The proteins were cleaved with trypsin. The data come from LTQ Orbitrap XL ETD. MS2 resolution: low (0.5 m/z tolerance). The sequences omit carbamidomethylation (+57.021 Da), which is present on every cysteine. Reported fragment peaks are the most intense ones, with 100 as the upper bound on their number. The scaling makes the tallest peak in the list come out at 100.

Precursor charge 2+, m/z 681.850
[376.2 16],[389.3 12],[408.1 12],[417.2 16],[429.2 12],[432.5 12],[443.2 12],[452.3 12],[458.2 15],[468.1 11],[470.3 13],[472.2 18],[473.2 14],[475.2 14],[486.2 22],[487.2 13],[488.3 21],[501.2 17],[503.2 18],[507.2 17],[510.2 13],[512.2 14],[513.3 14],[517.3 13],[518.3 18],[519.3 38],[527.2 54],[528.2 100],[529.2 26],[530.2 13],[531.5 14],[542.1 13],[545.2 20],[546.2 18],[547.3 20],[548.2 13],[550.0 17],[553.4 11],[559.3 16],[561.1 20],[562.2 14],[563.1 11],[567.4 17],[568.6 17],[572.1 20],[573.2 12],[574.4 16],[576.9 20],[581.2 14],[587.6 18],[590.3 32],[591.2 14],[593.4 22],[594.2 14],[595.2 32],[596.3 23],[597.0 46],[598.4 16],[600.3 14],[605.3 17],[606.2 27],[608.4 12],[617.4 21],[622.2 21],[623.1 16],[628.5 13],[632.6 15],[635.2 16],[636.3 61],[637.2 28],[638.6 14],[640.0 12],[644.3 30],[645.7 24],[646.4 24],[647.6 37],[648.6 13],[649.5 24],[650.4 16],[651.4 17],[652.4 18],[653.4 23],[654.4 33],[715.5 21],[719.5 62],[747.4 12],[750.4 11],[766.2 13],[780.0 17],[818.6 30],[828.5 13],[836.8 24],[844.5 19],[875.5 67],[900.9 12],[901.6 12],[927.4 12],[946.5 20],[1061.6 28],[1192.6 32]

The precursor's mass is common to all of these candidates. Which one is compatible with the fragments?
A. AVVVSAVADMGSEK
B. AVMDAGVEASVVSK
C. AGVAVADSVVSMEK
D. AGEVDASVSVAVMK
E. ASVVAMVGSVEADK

Option B.

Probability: 0.99
Ion assignments: 519.3 y5, 590.3 y6, 719.5 y7, 818.6 y8, 875.5 y9, 946.5 y10, 1061.6 y11, 1192.6 y12, 597.0 y12++, 417.2 b4, 488.3 b5, 545.2 b6, 644.3 b7, 470.3 b5-H2O, 527.2 b6-H2O, 517.3 a6, 591.2 y6 iso1